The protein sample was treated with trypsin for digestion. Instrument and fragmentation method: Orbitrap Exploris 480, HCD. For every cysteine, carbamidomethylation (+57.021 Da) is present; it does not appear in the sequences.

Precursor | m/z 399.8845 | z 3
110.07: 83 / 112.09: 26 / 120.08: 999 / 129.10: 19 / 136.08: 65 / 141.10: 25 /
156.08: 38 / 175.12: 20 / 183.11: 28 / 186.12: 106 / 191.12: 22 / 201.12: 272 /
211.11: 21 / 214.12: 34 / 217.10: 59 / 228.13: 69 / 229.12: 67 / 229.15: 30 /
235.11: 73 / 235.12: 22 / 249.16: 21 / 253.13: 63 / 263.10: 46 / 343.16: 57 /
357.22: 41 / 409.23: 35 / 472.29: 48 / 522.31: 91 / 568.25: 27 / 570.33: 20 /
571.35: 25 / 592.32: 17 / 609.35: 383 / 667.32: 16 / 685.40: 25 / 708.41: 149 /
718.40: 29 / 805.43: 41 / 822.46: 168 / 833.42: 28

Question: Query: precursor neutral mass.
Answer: Using (m/z − 1.00728) × 3, the mass is 1196.632 Da.

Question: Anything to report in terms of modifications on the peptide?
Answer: Modifications to report: none.

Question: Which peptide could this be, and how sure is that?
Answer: FDINVSLRPH, probability 99%

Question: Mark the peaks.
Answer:
110.07 imm. H
112.09 imm. R-NH3
120.08 imm. F
156.08 y1
183.11 int. SL-H2O
186.12 int. NV-CO
201.12 int. SL
214.12 int. NV
228.13 int. IN
229.12 int. DI
235.11 a2
235.12 y2-H2O
253.13 y2
263.10 b2
343.16 int. DIN
357.22 int. SLR
409.23 y3
522.31 y4
592.32 y5-NH3
609.35 y5
708.41 y6
805.43 y7-NH3
822.46 y7